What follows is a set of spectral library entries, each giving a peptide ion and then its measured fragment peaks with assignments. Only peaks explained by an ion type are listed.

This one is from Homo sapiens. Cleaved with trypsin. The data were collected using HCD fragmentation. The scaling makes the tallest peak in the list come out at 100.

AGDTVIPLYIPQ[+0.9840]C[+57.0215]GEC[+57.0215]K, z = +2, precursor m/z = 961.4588
136.076 5 Y immonium
173.128 5 internal TV-CO
183.113 7 internal TV-H2O
183.149 8 internal IP-CO
201.123 10 internal TV
211.144 16 internal IP
244.093 7 b3
256.092 5 internal GDT-H2O
274.103 7 internal GDT
327.130 27 b4-H2O
345.140 18 b4
347.101 5 internal Q[+0.9840]C[+57.0215]G
373.172 5 internal GDTV
374.207 29 internal PLY
416.213 15 a5
426.198 38 b5-H2O
444.208 29 b5
487.290 8 internal IPLY
493.207 5 y4
539.282 5 b6-H2O
573.193 6 internal PQ[+0.9840]C[+57.0215]GE
653.237 13 y5
879.333 100 y7
992.417 11 y8
1155.484 6 y9
1365.619 58 y11
Confidence in the match: 0.99